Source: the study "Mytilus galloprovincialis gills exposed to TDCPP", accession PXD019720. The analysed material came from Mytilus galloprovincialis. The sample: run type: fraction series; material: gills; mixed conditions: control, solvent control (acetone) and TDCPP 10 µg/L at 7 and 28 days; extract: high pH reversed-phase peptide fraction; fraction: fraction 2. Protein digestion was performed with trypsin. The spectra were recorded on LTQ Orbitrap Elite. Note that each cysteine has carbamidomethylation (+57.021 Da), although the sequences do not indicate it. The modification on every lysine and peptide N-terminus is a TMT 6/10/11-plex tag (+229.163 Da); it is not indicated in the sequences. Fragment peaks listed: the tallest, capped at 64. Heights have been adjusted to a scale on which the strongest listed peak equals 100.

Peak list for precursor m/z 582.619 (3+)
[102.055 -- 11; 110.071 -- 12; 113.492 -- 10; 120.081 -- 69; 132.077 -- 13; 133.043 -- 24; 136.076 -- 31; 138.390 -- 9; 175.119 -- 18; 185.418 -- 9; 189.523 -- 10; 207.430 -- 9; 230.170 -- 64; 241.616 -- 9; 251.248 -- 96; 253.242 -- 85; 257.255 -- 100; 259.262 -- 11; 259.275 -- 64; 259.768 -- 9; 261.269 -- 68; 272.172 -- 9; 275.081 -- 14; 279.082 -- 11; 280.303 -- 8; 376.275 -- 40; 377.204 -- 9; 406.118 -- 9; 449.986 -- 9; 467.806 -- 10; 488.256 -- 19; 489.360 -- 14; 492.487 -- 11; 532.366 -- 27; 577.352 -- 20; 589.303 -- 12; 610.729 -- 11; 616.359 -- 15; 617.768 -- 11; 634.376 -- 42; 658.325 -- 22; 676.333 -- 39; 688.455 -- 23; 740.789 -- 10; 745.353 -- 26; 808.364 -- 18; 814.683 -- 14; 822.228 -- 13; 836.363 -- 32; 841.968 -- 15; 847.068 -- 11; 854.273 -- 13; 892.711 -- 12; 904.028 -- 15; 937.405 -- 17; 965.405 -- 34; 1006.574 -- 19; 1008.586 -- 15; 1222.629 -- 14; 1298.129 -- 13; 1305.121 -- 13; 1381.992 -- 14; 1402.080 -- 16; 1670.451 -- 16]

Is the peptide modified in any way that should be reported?
Negative.

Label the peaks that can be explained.
376.275 → y1
577.352 → y3
634.376 → y4
488.256 → b2
589.303 → b3
676.333 → b4
836.363 → b5
965.405 → b6
616.359 → y4-18
658.325 → b4-18
102.055 → Imm-E
120.081 → Imm-F
133.043 → Imm-C(cam)
230.170 → whole tag

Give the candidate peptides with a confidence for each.
EETSCEFGSNK, probability 99%

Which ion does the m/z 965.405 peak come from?
Ion: b6. m/z: 965.405. Corresponds to the first 6 residues (EETSCE), charge 1+.

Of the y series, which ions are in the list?
y1, y3 and y4.